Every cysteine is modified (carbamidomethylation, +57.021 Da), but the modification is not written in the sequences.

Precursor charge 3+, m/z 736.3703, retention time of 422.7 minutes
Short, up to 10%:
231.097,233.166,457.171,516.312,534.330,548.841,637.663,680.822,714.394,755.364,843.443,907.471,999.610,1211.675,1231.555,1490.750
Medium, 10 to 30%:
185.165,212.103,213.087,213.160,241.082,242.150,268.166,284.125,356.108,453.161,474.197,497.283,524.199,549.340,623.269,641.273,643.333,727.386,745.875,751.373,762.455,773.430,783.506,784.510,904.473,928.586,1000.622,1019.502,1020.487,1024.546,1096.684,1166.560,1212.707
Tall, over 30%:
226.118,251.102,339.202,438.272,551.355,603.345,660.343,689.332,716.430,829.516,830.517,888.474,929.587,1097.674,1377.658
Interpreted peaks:
251.102: a2+
339.202: internal-PQL
438.272: internal-PQLV
474.197: internal-PNFD
497.283: y4+
551.355: internal-PQLVL
660.343: y5+
680.822: y11-NH3++
689.332: y11++
745.875: y12++
773.430: y6+
843.443: y14-NH3++
904.473: y7+
907.471: y15-NH3++
1019.502: y8+
1166.560: y9+
1377.658: y11+
1490.750: y12+
Possible identities:
1. DYPQLVLPNFDMLYNHVK selected as M+1	0.70
2. DYPQ(deam)LVLPNFDMLYNHVK	0.20
The 1 Da shift has two readings: isotope or deamidation.
Source protein: Exportin-5 (XPO5, Q9HAV4) | Protein positions: 614-631 | Species: Homo sapiens

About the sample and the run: organism=Homo sapiens. Sample conditions: material: cell lysate tryptic digest; method: 1D RP UHPLC-MS/MS, 600 min gradient. The proteins underwent trypsin digestion. Precursors were fragmented using HCD.